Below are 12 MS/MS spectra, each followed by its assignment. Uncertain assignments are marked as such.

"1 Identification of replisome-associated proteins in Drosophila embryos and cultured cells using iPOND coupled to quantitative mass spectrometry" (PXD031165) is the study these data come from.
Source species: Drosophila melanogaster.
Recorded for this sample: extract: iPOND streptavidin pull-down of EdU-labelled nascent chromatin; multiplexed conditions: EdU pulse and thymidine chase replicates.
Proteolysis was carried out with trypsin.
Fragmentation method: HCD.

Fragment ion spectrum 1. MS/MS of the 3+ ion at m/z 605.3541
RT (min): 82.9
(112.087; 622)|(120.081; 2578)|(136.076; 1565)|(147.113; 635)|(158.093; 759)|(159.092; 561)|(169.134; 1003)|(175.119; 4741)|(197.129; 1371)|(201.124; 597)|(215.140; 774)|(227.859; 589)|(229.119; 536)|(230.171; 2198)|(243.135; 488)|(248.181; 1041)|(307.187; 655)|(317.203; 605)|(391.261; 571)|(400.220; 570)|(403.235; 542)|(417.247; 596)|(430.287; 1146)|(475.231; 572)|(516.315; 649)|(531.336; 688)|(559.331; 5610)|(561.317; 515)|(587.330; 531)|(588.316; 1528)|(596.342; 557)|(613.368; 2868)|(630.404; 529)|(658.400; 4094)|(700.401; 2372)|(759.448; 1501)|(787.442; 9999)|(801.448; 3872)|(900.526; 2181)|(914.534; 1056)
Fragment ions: y1 +R at 175.119, y3 +LE at 417.247, y4 +V at 516.315, y5 +P at 613.368, y5^2+ at 307.187, y6 +S at 700.401, y7 +T at 801.448, y8 +L at 914.534, b1 +[+229.1629]-S at 317.203, b2 +I at 430.287, b3 +E at 559.331, b4 +V at 658.400, b5 +E at 787.442, b6 +L at 900.526, y1-17 at 158.093, y3-17 at 400.220, y5-17 at 596.342, a3 at 531.336, a4 at 630.404, a5 at 759.448, internal PV-28 at 169.134, internal PV at 197.129, internal EV-28 at 201.124, internal LT at 215.140, internal EV at 229.119, internal IE at 243.135, imm(R-17) at 112.087, intact tag at 230.171
Possible sequences: {"[+229.1629]-SIEVELLTSPVLER": "near certain"}
Mods: a TMT 6/10/11-plex tag on the N-terminus
Protein: Emei (emei, Q9VTF5)
Measured neutral mass: 1813.040 Da
Residues whose order the peaks leave open: L12-E13

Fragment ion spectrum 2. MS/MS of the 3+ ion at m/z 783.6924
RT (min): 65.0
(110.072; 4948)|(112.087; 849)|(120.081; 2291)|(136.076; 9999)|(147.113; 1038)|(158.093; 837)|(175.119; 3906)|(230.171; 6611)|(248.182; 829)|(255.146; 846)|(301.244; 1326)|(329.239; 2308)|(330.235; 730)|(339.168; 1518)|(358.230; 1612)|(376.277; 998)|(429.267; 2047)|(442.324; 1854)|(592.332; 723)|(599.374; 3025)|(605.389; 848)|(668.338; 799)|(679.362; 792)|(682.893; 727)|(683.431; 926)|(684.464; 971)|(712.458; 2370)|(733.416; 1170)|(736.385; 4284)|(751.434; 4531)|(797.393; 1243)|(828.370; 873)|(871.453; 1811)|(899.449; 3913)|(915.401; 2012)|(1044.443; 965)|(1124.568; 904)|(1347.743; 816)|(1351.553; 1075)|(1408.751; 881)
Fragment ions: y1 +R at 175.119, y6 at 668.338, y7 +C[+57.0215] at 828.370, y8 +S at 915.401, y9 +E at 1044.443, y12 +GSY at 1351.553, b1 +[+229.1629]-Q at 358.230, b2 +A at 429.267, b3 +Y at 592.332, b4 +S at 679.362, b5 +G at 736.385, b6 +Y at 899.449, y1-17 at 158.093, b9-18 at 1124.568, a1 at 330.235, a6 at 871.453, imm(R-17) at 112.087, imm(F) at 120.081, imm(Y) at 136.076, intact tag at 230.171
Possible sequences: {"[+229.1629]-QAYSGYVGSYESC[+57.0215]STSAFR": "near certain"}
Mods: a TMT 6/10/11-plex tag on the N-terminus and carbamidomethylation on C13
Protein: SD01848p (CPT2, Q8MQY1)
Measured neutral mass: 2348.055 Da
Residues whose order the peaks leave open: G8-Y10, S14-F18

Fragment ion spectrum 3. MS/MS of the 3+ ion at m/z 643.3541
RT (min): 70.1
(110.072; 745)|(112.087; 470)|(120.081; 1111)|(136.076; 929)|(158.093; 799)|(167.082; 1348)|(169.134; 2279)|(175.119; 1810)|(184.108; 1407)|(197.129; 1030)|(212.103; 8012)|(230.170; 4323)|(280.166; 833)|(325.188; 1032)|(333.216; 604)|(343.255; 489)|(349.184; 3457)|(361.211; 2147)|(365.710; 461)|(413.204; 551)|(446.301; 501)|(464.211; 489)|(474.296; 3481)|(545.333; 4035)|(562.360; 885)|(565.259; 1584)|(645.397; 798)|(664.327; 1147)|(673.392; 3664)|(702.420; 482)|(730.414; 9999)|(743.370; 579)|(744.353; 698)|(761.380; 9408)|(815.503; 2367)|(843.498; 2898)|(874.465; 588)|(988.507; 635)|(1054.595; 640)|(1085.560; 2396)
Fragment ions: y1 +R at 175.119, y3 +SS at 349.184, y4 +D at 464.211, y5 +T at 565.259, y6 +V at 664.327, y7 +P at 761.380, y8 +I at 874.465, y9 +N at 988.507, y10 +P at 1085.560, b1 +[+229.1629]-M at 361.211, b2 +L at 474.296, b3 +A at 545.333, b4 +Q at 673.392, b5 +G at 730.414, b6 +L at 843.498, b8 +PN at 1054.595, y1-17 at 158.093, y7-18 at 743.370, y7-17 at 744.353, a1 at 333.216, a2 at 446.301, a4 at 645.397, a5 at 702.420, a6 at 815.503, internal PV-28 at 169.134, internal PN-28 at 184.108, internal PV at 197.129, internal PN at 212.103, internal LPN at 325.188, internal PVTD at 413.204, imm(R-17) at 112.087, intact tag at 230.170
Possible sequences: {"[+229.1629]-MLAQGLPNIPVTDSSR": "near certain"}
Mods: a TMT 6/10/11-plex tag on the N-terminus
Protein: Otefin (Ote, P20240)
Measured neutral mass: 1927.040 Da
Residues whose order the peaks leave open: none

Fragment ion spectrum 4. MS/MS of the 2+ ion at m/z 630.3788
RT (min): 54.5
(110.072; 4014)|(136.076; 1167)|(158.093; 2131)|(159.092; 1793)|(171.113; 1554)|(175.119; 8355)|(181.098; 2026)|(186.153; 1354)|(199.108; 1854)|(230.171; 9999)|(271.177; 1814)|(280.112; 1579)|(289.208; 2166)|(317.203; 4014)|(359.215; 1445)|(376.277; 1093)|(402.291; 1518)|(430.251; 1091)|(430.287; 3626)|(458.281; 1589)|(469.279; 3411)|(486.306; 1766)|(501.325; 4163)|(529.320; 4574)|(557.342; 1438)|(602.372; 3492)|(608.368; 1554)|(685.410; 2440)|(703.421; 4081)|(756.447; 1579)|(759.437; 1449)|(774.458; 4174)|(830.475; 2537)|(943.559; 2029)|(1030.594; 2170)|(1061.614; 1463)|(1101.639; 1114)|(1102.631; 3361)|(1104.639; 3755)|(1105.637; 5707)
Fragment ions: y1 +R at 175.119, y4 +PTI at 486.306, y5 +A at 557.342, y7 +TT at 759.437, y8 +A at 830.475, y9 +L at 943.559, b1 +[+229.1629]-S at 317.203, b2 +L at 430.287, b3 +A at 501.325, b4 +T at 602.372, b5 +T at 703.421, b6 +A at 774.458, y1-17 at 158.093, y2-17 at 271.177, y4-17 at 469.279, b5-18 at 685.410, b6-18 at 756.447, a1 at 289.208, a2 at 402.291, internal PT-28 at 171.113, internal PT-18 at 181.098, internal PT at 199.108, intact tag at 230.171
Possible sequences: {"[+229.1629]-SLATTAPTIR": "near certain"}
Mods: a TMT 6/10/11-plex tag on the N-terminus
Protein: Transcription initiation factor TFIID subunit 8 (Taf8, Q9VWY6)
Measured neutral mass: 1258.743 Da
Residues whose order the peaks leave open: P7-I9

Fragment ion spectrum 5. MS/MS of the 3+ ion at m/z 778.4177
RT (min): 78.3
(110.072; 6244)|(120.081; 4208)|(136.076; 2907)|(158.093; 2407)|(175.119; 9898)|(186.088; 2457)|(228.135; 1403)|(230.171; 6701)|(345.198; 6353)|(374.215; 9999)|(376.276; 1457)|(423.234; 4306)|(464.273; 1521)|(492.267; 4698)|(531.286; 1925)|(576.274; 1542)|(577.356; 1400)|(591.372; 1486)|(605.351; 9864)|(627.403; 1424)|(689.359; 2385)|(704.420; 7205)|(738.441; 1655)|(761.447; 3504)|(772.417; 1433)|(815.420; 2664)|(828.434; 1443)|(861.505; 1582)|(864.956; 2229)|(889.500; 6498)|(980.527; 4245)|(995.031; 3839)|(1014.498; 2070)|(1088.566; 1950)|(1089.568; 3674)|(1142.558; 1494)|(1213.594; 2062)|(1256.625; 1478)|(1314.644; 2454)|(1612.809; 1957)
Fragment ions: y1 +R at 175.119, y3 +QA at 374.215, y5 +SD at 576.274, y6 +L at 689.359, y7^2+ +R at 423.234, y15^2+ at 815.420, y16^2+ +V at 864.956, y18^2+ +FL at 995.031, b1 +[+229.1629]-D at 345.198, b2 +F at 492.267, b3 +L at 605.351, b4 +V at 704.420, b5 +G at 761.447, b6 +Q at 889.500, b16^2+ at 980.527, y1-17 at 158.093, y7-17 at 828.434, y9-17 at 1014.498, y10-17 at 1142.558, y11-17 at 1213.594, y12-17 at 1314.644, y15-17 at 1612.809, a2 at 464.273, a3 at 577.356, a6 at 861.505, p-18^3+ at 772.417, internal GQ at 186.088, imm(F) at 120.081, intact tag at 230.171
Possible sequences: {"[+229.1629]-DFLVGQLTAQADRLSDQAR": "near certain"}
Mods: a TMT 6/10/11-plex tag on the N-terminus
Protein: DNA topoisomerase 2 (Top2, P15348)
Measured neutral mass: 2332.231 Da
Residues whose order the peaks leave open: L7-D12, S15-D16, Q17-A18

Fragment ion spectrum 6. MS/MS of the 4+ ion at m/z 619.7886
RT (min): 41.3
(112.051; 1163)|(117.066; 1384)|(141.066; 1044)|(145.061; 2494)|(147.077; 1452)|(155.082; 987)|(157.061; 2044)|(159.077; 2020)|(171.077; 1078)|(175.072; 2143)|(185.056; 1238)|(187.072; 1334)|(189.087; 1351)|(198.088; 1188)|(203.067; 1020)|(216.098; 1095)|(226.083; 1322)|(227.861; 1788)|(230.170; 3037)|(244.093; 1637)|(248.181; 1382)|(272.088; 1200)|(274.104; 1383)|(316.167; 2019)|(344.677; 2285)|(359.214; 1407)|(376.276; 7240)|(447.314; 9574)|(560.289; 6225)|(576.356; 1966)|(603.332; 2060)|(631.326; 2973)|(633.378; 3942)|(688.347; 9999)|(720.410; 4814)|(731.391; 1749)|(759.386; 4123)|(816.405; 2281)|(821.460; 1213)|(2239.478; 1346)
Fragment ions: y1 +K[+229.1629] at 376.276, y2 +A at 447.314, y3 +E at 576.356, y4 +G at 633.378, y5 +S at 720.410, y6 +T at 821.460, b1 +[+229.1629]-E at 359.214, b3 +SN at 560.289, b4 +A at 631.326, b5 +G at 688.347, b6 +A at 759.386, b7 +G at 816.405, a4 at 603.332, a6 at 731.391, internal GS-28 at 117.066, internal GS at 145.061, internal SS-28 at 147.077, internal SS-18 at 157.061, internal GE-28 at 159.077, internal TS-18 at 171.077, internal SS at 175.072, internal SD-18 at 185.056, internal GE at 187.072, internal TS at 189.087, internal AGS-18 at 198.088, internal SD at 203.067, internal AGS at 216.098, internal SGE at 274.104, intact tag at 230.170
Possible sequences: {"[+229.1629]-ESNAGAGSSDSSSSSDTSGEAK[+229.1629]": "near certain"}
Mods: a TMT 6/10/11-plex tag on the N-terminus and a TMT 6/10/11-plex tag on K22
Protein: Heat shock 70 kDa protein cognate 5 (Hsc70-5, P29845)
Measured neutral mass: 2475.125 Da
Residues whose order the peaks leave open: S2-N3, S8-D16

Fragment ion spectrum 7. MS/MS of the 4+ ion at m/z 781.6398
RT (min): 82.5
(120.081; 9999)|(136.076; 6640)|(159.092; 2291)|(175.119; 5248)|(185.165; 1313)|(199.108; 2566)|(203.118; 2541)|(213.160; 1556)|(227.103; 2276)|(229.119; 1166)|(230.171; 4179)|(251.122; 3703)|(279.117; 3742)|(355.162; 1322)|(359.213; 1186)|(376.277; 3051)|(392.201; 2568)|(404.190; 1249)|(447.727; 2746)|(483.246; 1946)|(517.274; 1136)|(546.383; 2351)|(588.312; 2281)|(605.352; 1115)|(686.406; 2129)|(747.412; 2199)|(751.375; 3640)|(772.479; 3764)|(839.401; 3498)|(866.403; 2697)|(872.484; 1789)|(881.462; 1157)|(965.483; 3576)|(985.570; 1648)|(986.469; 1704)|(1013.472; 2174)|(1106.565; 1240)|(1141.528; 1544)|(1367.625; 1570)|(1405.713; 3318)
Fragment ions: y1 +K[+229.1629] at 376.277, y3 +GL at 546.383, y5 +PE at 772.479, b5 at 839.401, b6 +F at 986.469, imm(F) at 120.081, imm(Y) at 136.076, intact tag at 230.171
Possible sequences: {"[+229.1629]-STYEEFVEGTGSFEEDTTLPEGLK[+229.1629]": "toss-up"}
Measured neutral mass: 3122.530 Da

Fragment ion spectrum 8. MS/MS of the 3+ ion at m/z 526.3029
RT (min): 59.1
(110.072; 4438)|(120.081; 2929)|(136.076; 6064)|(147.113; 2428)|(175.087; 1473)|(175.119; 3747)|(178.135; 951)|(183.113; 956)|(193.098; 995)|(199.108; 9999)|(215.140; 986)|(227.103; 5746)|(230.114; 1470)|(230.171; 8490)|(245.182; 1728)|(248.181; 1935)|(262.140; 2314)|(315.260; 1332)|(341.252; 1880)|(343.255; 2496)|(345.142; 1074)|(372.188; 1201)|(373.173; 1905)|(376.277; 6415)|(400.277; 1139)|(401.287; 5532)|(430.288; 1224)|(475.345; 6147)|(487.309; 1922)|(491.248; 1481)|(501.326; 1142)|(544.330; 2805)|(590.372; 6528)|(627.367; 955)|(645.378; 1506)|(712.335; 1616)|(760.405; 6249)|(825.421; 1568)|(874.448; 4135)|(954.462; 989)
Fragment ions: y1 +K[+229.1629] at 376.277, y2 +V at 475.345, y3 +D at 590.372, b1 +[+229.1629]-I at 343.255, b2 +G at 400.277, b3 +S at 487.309, b4 +G at 544.330, b5 +T at 645.378, b6 +D at 760.405, b7 +N at 874.448, b5-18 at 627.367, a1 at 315.260, intact tag at 230.171
Possible sequences: {"[+229.1629]-IGSGTDNIDVK[+229.1629]": "near certain"}
Mods: a TMT 6/10/11-plex tag on the N-terminus and a TMT 6/10/11-plex tag on K11
Protein: C-terminal-binding protein (CtBP, O46036)
Measured neutral mass: 1575.887 Da
Residues whose order the peaks leave open: none

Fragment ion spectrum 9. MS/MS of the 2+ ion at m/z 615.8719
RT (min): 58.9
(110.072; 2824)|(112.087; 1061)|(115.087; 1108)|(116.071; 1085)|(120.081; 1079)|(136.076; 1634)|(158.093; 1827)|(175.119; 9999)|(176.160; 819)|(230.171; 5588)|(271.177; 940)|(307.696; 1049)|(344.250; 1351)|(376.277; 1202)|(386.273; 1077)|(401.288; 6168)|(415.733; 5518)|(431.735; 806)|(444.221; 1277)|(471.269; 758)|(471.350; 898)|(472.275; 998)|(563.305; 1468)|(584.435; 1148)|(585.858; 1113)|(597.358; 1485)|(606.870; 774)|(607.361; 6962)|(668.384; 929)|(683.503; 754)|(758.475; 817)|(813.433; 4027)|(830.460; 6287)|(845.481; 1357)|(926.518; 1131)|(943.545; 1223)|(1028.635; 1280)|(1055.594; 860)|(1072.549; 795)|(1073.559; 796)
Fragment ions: y1 +R at 175.119, y3 +LL at 401.288, y7 at 845.481, b1 +[+229.1629]-R at 386.273, b5 at 830.460, b5^2+ at 415.733, b6 +L at 943.545, b6^2+ at 472.275, y1-17 at 158.093, y2-17 at 271.177, b3-17 at 597.358, b5-17 at 813.433, b6-17 at 926.518, p-18^2+ at 606.870, p-17^2+ at 607.361, imm(R-17) at 112.087, intact tag at 230.171
Possible sequences: {"[+229.1629]-RLDTDLLR": "very likely"}
Mods: a TMT 6/10/11-plex tag on the N-terminus
Protein: Large ribosomal subunit protein uL30m (mRpL30, Q8SYI9)
Measured neutral mass: 1229.729 Da
Residues whose order the peaks leave open: L2-D5

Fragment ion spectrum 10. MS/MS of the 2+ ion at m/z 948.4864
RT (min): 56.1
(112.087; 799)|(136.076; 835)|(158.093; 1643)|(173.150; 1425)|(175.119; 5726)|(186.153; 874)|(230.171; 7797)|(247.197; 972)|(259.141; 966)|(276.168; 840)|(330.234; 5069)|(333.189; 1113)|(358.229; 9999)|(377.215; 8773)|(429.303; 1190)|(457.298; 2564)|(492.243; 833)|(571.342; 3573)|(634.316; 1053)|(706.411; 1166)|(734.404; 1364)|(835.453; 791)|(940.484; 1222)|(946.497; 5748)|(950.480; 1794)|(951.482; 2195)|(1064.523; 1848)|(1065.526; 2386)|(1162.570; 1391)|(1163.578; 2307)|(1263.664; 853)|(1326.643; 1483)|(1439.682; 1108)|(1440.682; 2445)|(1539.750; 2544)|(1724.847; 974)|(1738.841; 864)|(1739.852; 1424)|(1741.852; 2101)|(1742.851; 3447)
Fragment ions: y1 +R at 175.119, y2 +T at 276.168, y3 +T at 377.215, y4 +D at 492.243, y6 +AA at 634.316, y10 at 946.497, y12 +TD at 1162.570, y14 +NY at 1439.682, b1 +[+229.1629]-Q at 358.229, b2 +V at 457.298, b3 +N at 571.342, b4 +Y at 734.404, b5 +T at 835.453, b6 +D at 950.480, b8 +GG at 1064.523, y1-17 at 158.093, y2-17 at 259.141, a1 at 330.234, a2 at 429.303, a4 at 706.411, imm(R-17) at 112.087, imm(Y) at 136.076, intact tag at 230.171, b8 M+1 at 1065.526
Possible sequences: {"[+229.1629]-QVNYTDGGVVAADTTR": "near certain"}
Mods: a TMT 6/10/11-plex tag on the N-terminus
Measured neutral mass: 1894.958 Da
Residues whose order the peaks leave open: none

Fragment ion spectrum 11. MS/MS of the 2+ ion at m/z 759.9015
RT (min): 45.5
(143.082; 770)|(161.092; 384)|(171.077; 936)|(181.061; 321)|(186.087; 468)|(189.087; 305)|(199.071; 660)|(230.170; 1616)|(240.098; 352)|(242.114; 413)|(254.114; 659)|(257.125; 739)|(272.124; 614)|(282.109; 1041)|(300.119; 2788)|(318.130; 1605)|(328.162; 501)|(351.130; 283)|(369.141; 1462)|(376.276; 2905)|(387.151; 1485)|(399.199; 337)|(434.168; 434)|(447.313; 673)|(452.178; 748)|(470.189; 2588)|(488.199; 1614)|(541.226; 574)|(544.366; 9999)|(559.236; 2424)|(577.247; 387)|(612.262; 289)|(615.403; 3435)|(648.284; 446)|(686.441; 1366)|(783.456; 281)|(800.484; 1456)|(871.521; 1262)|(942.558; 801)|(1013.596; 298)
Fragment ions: y1 +K[+229.1629] at 376.276, y2 +A at 447.313, y3 +P at 544.366, y4 +A at 615.403, y5 +A at 686.441, y6 +N at 800.484, y7 +A at 871.521, y8 +A at 942.558, y9 +A at 1013.596, b3 +[+42.0106]-SST at 318.130, b6 +STA at 577.247, b7 +A at 648.284, y6-17 at 783.456, b2-18 at 199.071, b3-18 at 300.119, b4-18 at 387.151, b5-18 at 488.199, b6-18 at 559.236, a2 at 189.087, internal AA at 143.082, internal AN at 186.087, internal AAN at 257.125, internal AAAN at 328.162, intact tag at 230.170
Possible sequences: {"[+42.0106]-SSTSTAAANAAPAK[+229.1629]": "near certain"}
Mods: acetylation on the N-terminus and a TMT 6/10/11-plex tag on K14
Protein: General transcription factor IIE subunit 1 (TfIIEalpha, O96880)
Measured neutral mass: 1517.788 Da
Residues whose order the peaks leave open: S1-T3, S4-T5

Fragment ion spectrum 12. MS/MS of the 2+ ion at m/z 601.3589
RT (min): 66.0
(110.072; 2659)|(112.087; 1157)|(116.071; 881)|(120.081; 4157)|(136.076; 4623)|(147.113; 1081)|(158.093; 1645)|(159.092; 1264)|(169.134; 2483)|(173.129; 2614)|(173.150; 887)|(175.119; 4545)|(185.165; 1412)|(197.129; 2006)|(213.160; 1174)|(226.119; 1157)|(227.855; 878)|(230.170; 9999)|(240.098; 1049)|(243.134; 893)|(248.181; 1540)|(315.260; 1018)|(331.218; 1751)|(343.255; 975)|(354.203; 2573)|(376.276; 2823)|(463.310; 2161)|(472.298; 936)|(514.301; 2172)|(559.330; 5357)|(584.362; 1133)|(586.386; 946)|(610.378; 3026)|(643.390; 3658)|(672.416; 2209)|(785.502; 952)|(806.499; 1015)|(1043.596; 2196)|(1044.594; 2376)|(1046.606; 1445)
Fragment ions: y1 +R at 175.119, y5 at 643.390, b1 +[+229.1629]-T at 331.218, b3 +LD at 559.330, b4 +L at 672.416, b5 +L at 785.502, y1-17 at 158.093, imm(R-17) at 112.087, intact tag at 230.170
Possible sequences: {"[+229.1629]-TLDLLNQR": "near certain"}
Mods: a TMT 6/10/11-plex tag on the N-terminus
Measured neutral mass: 1200.703 Da
Residues whose order the peaks leave open: L2-D3, N6-Q7